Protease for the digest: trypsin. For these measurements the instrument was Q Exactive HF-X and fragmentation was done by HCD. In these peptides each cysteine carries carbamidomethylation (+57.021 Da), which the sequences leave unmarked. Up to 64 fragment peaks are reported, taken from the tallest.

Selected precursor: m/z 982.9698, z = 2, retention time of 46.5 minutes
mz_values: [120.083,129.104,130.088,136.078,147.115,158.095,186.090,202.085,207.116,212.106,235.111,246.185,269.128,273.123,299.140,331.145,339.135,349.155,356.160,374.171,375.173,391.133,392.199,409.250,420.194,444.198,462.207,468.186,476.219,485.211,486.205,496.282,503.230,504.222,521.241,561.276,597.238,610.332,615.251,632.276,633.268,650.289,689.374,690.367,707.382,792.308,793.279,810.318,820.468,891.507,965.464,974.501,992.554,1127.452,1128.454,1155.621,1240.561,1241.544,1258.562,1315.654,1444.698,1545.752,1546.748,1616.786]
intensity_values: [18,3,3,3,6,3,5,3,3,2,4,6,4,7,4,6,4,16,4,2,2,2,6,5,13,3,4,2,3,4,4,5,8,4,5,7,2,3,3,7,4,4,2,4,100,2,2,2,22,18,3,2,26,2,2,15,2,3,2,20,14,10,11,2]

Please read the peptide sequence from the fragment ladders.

With m/z 982.9698 and charge 2+, the precursor has a neutral mass of 1963.925 Da.

y series, read from the C-terminus, starting from water plus a proton (19.018):
y1 147.115: +128.097 = K
y2 246.185: +99.070 = V
y3 409.250: +163.065 = Y
y4 496.282: +87.032 = S
y5 610.332: +114.050 = N
y6 707.382: +97.050 = P
y7 820.468: +113.086 = L/I
y8 891.507: +71.039 = A
y9 992.554: +101.047 = T
y10 1155.621: +163.067 = Y
y11 1315.654: +160.033 = C(+57.02)
y12 1444.698: +129.044 = E
y13 1545.752: +101.054 = T
y14 1616.786: +71.034 = A
Mass difference, last y ion to MH+: 348.15 = a gap that this step does not resolve

b ions read from the N-terminal end; the starting point is a proton (1.007):
b2 235.111: +234.104 = a gap that fits A + Y, or F + S, or H + P (order open)
b3 349.155: +114.044 = N
b4 420.194: +71.039 = A
b5 521.241: +101.047 = T
b6 650.289: +129.048 = E
b7 810.318: +160.029 = C(+57.02)
b(n) 1258.562: +448.244 = a gap that this step does not resolve

So far the sequence reads [234.104]NATECYTALPNSYVK, with masses in place of the unread parts. Leu and Ile weigh the same, so both are written L.

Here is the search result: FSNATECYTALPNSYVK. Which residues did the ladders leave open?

234.104: FS, 234.100 by calculation
Calculated mass 1963.899 Da; observed 1963.925 Da.

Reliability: almost certain, 99%
Fragment annotation: 120.083: Imm-F, 129.104: y(1)-H2O+, 130.088: y(1)-NH3+, 136.078: Imm-Y, 147.115: y(1)+, 158.095: NA-CO internal, 186.090: NA internal, 202.085: SN internal, 207.116: a(2)+, 212.106: PN internal, 235.111: b(2)+, 246.185: y(2)+, 273.123: SNA internal, 299.140: PNS internal, 331.145: b(3)-H2O+, 349.155: b(3)+, 374.171: SNAT internal, 391.133: TEC internal, 392.199: a(4)+, 409.250: y(3)+, 420.194: b(4)+, 462.207: PNSY internal, 496.282: y(4)+, 503.230: b(5)-H2O+, 521.241: b(5)+, 561.276: PNSYV internal, 610.332: y(5)+, 632.276: b(6)-H2O+, 650.289: b(6)+, 689.374: y(6)-H2O+, 707.382: y(6)+, 792.308: b(7)-H2O+, 810.318: b(7)+, 820.468: y(7)+, 891.507: y(8)+, 992.554: y(9)+, 1128.454: b(10)-NH3+, 1155.621: y(10)+, 1258.562: b(11)+, 1315.654: y(11)+, 1444.698: y(12)+, 1545.752: y(13)+, 1546.748: y(13)+ isotope, 1616.786: y(14)+